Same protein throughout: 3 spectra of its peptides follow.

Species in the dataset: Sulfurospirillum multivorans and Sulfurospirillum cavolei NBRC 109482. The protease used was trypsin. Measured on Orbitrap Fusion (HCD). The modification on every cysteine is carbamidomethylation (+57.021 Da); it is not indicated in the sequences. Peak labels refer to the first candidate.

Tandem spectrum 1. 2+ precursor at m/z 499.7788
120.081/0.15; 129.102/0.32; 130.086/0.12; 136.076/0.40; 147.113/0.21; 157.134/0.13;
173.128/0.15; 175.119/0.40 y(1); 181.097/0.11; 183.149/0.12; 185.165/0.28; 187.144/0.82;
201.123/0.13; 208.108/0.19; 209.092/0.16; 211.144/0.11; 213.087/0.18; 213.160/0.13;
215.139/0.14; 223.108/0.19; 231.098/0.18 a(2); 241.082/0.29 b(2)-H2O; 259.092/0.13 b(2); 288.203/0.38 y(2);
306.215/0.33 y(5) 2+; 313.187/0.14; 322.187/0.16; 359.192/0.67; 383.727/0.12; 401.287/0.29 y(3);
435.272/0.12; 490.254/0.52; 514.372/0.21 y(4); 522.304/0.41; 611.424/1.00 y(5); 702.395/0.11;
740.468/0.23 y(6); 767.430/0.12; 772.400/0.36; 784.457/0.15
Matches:
  EEEPLILR: 99%

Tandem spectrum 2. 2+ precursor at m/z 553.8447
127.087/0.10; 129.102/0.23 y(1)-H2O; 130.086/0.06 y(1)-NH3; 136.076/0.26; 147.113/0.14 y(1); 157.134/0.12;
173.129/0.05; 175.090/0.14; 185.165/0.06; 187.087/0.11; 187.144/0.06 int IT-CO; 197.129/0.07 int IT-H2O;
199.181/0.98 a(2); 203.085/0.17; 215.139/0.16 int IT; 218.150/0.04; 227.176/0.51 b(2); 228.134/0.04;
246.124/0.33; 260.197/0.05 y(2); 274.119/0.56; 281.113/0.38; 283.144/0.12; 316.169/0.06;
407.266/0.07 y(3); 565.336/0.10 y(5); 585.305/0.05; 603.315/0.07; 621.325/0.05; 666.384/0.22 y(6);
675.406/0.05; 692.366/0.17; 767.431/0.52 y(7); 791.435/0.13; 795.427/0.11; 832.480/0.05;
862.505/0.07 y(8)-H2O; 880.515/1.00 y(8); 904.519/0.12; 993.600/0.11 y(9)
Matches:
  IIITTGTFLK: 99%

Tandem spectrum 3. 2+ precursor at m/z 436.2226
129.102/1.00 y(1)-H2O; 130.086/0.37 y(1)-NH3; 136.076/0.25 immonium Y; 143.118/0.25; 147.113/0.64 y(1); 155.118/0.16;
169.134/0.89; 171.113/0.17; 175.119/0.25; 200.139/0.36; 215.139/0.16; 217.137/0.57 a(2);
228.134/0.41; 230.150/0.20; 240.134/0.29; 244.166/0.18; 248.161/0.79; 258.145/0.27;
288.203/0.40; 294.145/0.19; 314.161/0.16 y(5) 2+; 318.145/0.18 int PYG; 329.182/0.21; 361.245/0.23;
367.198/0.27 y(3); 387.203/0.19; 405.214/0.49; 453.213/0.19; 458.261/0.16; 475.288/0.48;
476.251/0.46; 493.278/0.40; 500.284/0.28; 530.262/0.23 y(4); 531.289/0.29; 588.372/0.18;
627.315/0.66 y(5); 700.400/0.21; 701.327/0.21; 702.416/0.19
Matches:
  LMPYGYK: 99%
Probable co-eluting peptide: KEFAQNLNITK (3+), giving y(2) (248.161); b(2) (258.145); y(3) (361.245); b(3) (405.214); y(4) (475.288); b(4) (476.251); y(5) (588.372); y(6) (702.416)

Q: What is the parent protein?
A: tRNA uridine 5-carboxymethylaminomethyl modification enzyme MnmG (mnmG, A0AA86E0B6, Sulfurospirillum multivorans).

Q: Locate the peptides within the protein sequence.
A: IIITTGTFLK (147-156), EEEPLILR (394-401), LMPYGYK (445-451).

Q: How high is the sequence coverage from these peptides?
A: The sequence coverage is 25 of 623 residues, equal to 4%.